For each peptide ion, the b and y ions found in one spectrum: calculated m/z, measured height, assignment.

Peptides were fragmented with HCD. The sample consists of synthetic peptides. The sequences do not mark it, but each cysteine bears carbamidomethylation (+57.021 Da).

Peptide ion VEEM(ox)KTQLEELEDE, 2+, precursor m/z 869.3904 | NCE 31
148.060	51	y1
229.118	70	b2
263.087	100	y2
358.161	50	b3
392.130	30	y3
431.702	2	b7^2+
488.244	7	b8^2+
505.214	37	y4
552.766	29	b9^2+
617.296	65	y10^2+
633.291	15	b5
634.257	12	y5
673.829	11	b11^2+
734.339	16	b6
738.350	4	b12^2+
755.335	2	y12^2+
763.299	7	y6
795.864	3	b13^2+
862.398	23	b7
975.482	29	b8
1104.524	25	b9
1233.584	42	y10
1346.651	11	b11
1380.620	4	y11
1475.693	6	b12
1509.662	5	y12

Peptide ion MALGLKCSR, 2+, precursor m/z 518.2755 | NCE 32
175.119	16	y1
203.085	57	b2
262.151	4	y2
275.642	4	y4^2+
316.169	9	b3
332.184	6	y5^2+
360.695	35	y6^2+
373.190	12	b4
417.237	99	y7^2+
422.182	24	y3
452.755	59	y8^2+
486.274	4	b5
550.277	44	y4
663.361	21	y5
720.382	100	y6
833.466	50	y7
904.503	19	y8

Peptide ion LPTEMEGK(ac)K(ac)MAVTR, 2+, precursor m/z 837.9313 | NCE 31
175.119	14	y1
211.144	17	b2
276.167	16	y2
312.192	10	b3
375.235	18	y3
441.234	16	b4
446.272	23	y4
572.275	4	b5
577.313	31	y5
701.317	5	b6
747.418	38	y6
781.389	57	y13^2+
917.524	16	y7
974.545	100	y8
1098.550	3	b9
1103.588	75	y9
1234.628	63	y10
1363.671	39	y11
1464.719	50	y12
1561.771	4	y13

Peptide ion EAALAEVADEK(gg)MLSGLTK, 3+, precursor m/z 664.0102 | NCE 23
147.113	1	y1
201.087	9	b2
248.160	3	y2
272.124	5	b3
385.208	3	b4
418.266	3	y4
496.284	5	y8^2+
505.298	8	y5
560.805	3	y9^2+
618.319	3	y10^2+
618.382	4	y6
653.837	16	y11^2+
703.371	20	y12^2+
749.423	8	y7
767.893	49	y13^2+
803.411	100	y14^2+
859.953	17	y15^2+
895.472	25	y16^2+
930.990	2	y17^2+
991.560	2	y8
999.463	3	b10
1306.667	2	y11

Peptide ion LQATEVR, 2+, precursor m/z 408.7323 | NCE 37
175.119	62	y1
242.150	8	b2
274.187	68	y2
403.230	11	y3
504.278	25	y4
575.315	100	y5
703.373	7	y6

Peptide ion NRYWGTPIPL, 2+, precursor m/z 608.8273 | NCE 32
229.155	100	y2
434.215	1	b3
438.212	2	b7^2+
620.294	2	b4
677.315	2	b5
778.363	15	b6
875.416	3	b7
988.500	55	b8

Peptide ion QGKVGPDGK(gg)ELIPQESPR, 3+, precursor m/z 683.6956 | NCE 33
175.119	4	y1
186.087	2	b2
272.172	3	y2
314.182	2	b3
357.182	19	y6^2+
359.204	5	y3
413.251	3	b4
470.272	2	b5
488.246	5	y4
555.781	2	b10^2+
612.323	2	b11^2+
616.305	7	y5
668.865	1	b12^2+
682.352	3	b7
684.367	18	y11^2+
713.358	100	y6
739.373	6	b8
826.442	12	y7
939.526	9	y8
1068.568	7	y9

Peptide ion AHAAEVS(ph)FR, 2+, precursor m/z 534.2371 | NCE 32
175.119	6	y1
209.103	100	b2
280.140	28	b3
322.187	10	y2
351.178	5	b4
480.220	4	b5
498.719	2	y8^2+
788.334	2	y6
859.371	5	y7

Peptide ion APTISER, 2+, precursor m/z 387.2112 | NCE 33
169.097	11	b2
175.119	40	y1
270.145	3	b3
304.162	3	y2
351.693	22	y6^2+
391.194	34	y3
504.278	47	y4
605.325	100	y5
702.378	11	y6

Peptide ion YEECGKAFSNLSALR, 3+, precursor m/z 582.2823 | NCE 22
175.119	1	y1
288.203	1	y2
293.113	30	b2
359.240	5	y3
380.719	3	y7^2+
422.156	4	b3
446.272	28	y4
493.208	2	b8^2+
536.724	2	b9^2+
559.356	8	y5
593.745	6	b10^2+
650.287	14	b11^2+
662.346	28	y12^2+
673.399	5	y6
693.803	3	b12^2+
726.867	100	y13^2+
760.431	7	y7
791.388	21	y14^2+
838.340	2	b7
907.500	1	y8
978.537	1	y9
985.408	3	b8
1186.483	2	b10

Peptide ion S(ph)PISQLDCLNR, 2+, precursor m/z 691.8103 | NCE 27
175.119	3	y1
265.058	2	b2
289.162	4	y2
378.142	25	b3
402.246	2	y3
465.174	3	b4
503.243	3	y8^2+
559.785	2	y9^2+
562.277	10	y4
608.311	11	y10^2+
677.304	16	y5
706.317	1	b6
790.388	18	y6
918.446	15	y7
1005.478	100	y8
1118.562	5	y9